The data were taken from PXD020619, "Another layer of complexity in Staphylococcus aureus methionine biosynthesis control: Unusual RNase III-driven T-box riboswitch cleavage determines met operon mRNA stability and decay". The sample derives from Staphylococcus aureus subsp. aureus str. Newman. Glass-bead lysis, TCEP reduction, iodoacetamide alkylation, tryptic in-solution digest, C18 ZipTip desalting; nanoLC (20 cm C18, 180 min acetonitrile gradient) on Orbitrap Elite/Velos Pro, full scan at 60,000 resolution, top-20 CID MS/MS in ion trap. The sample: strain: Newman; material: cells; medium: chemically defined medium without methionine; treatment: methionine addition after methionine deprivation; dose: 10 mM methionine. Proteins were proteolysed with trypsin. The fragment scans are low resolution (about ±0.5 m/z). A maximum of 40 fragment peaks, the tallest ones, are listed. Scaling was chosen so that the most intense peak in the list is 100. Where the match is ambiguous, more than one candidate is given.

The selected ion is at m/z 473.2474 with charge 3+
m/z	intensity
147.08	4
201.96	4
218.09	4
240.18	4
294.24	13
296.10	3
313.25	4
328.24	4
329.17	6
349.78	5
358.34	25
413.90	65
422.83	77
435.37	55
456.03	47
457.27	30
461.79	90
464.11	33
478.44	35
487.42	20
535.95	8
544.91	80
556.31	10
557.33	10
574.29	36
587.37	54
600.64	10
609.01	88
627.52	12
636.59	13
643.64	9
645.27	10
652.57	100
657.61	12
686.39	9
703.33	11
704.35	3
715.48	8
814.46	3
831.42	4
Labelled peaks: 147.08 -> y1, 201.96 -> b2, 218.09 -> y2, 294.24 -> y5++, 313.25 -> b3-NH3, 328.24 -> y3-H2O, 329.17 -> y3-NH3, 358.34 -> y6++ or b9+++, 422.83 -> y7++, 435.37 -> y11+++, 487.42 -> y8++, 535.95 -> y9-H2O++, 544.91 -> y9++, 556.31 -> b5-H2O, 557.33 -> b5-NH3, 574.29 -> b5, 587.37 -> y5, 600.64 -> b10++ or y10-NH3++, 609.01 -> y10++, 627.52 -> b11-H2O++, 636.59 -> b11++, 643.64 -> y11-H2O++, 652.57 -> y11++, 703.33 -> b6, 704.35 -> b6 M+1, 715.48 -> y6, 814.46 -> b7-NH3, 831.42 -> b7
ID: NSKDEEKLQQAK, near certain
Mods: none | Formula: C58H100N18O23 | Monoisotopic mass: 1416.7209 Da | Precursor mass error: -0.4 ppm | Matched intensity: 66% | Cleavages seen: 9 of 11 | Organism: Staphylococcus aureus | Measured neutral mass: 1416.720 Da | Order taken from the database: L8-Q10